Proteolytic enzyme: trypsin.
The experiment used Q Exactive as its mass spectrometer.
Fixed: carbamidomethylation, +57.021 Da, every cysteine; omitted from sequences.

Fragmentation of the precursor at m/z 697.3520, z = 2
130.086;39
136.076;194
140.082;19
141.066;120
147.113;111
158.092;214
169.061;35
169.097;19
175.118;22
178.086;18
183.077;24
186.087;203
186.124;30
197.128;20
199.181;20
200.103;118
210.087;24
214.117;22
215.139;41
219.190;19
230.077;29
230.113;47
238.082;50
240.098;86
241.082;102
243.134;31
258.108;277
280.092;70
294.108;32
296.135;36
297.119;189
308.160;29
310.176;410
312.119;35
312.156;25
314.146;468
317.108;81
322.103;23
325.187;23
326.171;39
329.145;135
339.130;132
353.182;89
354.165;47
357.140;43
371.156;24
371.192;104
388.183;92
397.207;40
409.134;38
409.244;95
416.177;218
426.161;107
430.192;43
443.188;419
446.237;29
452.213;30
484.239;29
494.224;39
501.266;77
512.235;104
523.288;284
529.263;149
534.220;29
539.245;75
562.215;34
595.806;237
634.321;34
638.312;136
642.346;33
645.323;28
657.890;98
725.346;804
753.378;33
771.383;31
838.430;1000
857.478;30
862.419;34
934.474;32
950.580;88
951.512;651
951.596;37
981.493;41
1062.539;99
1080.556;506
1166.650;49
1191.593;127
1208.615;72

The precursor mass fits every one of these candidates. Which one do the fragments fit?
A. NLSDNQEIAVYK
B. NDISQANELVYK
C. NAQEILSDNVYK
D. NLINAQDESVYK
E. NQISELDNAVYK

The answer is NAQEILSDNVYK, option C. Ion matches (b and y): 4 for A, 5 for B, 13 for C, 3 for D and 3 for E.

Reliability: very strong, 99%
Peak annotations:
* 838.430 = y7
* 725.346 = y6
* 951.512 = y8
* 1080.556 = y9
* 314.146 = b3
* 443.188 = b4
* 310.176 = y2
* 523.288 = y4
* 258.108 = QE internal
* 595.806 = y10-H2O++
* 416.177 = SDNV internal
* 158.092 = a2
* 186.087 = b2
* 136.076 = Imm-Y
* 297.119 = b3-NH3
* 638.312 = y5
* 329.145 = AQE internal
* 1191.593 = y10-NH3
* 200.103 = AQ internal
* 147.113 = y1
* 426.161 = b4-NH3
* 371.192 = QEI internal
* 1062.539 = y9-H2O
* 409.244 = y3
* 353.182 = QEI-H2O internal
* 240.098 = QE-H2O internal
* 317.108 = SDN internal
* 539.245 = b5-NH3
* 1208.615 = y10
* 230.113 = QE-CO internal
* 430.192 = LSDN internal
* 215.139 = EI-CO internal
* 130.086 = y1-NH3
* 296.135 = b3-H2O
* 169.061 = b2-NH3
* 243.134 = EI internal
* 186.124 = NV-CO internal
* 230.077 = DN internal
* 214.117 = NV internal